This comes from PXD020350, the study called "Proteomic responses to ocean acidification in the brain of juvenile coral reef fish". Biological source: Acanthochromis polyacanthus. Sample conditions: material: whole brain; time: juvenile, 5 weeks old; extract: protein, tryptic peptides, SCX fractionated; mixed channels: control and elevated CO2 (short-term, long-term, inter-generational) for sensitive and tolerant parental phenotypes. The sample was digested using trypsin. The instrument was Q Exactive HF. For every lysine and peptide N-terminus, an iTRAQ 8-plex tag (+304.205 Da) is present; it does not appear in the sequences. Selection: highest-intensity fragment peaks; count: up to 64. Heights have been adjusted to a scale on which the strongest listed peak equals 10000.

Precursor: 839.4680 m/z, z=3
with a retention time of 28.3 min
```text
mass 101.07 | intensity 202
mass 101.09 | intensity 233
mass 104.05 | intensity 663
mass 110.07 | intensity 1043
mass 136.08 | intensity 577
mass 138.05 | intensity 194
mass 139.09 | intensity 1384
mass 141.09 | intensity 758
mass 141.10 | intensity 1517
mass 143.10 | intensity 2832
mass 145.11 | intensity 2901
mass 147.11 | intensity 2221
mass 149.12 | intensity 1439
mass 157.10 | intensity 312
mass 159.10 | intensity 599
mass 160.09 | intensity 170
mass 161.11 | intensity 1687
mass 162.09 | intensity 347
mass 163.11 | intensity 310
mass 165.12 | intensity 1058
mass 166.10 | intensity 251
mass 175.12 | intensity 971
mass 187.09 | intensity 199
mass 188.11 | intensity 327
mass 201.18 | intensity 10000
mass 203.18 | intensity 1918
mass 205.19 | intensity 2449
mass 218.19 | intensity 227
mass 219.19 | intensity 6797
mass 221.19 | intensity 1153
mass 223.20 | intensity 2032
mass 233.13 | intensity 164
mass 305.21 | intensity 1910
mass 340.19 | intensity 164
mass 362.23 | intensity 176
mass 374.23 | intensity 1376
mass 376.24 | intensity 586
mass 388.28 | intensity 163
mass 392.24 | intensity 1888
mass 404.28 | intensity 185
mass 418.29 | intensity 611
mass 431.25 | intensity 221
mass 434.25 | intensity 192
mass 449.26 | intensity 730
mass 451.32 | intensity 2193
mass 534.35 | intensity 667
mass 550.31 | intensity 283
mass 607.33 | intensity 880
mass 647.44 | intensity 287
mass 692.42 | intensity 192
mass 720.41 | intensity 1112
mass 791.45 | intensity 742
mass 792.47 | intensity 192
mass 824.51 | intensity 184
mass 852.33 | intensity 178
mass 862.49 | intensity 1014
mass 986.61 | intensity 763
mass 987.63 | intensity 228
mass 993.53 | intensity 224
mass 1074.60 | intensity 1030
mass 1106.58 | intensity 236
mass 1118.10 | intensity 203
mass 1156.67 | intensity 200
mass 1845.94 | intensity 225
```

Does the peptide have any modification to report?
Yes, it bears oxidation on M17.

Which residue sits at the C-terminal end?
That is lysine (K).

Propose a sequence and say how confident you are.
1) SGTGIAAMSVMRPELIM(ox)K | very likely, 90%
2) SGTGIAAMSVM(ox)RPELIMK | long shot, 5%
The fragments leave the site open.

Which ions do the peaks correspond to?
Imm-M 104.05; cleaved tag 305.21; b1 392.24; b2-18 431.25; b2 449.26; y1 451.32; y2-64 534.35; b3 550.31; b4 607.33; y3-64 647.44; a5 692.42; b5 720.41; b6 791.45; y4 824.51; b7 862.49; y6-64 986.61; b8 993.53

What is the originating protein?
V-type proton ATPase proteolipid subunit (A0A3Q1HU65), residues 34 to 51 (not unique: other genes encoding it, 1).

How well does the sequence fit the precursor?
The m/z should be 839.4668 in theory, so the error is +1.4 ppm.

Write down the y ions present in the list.
y1 and y4.

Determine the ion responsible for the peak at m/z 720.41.
m/z: 720.41 | Ion: b5 | Description: the first 5 residues (SGTGI), charge 1+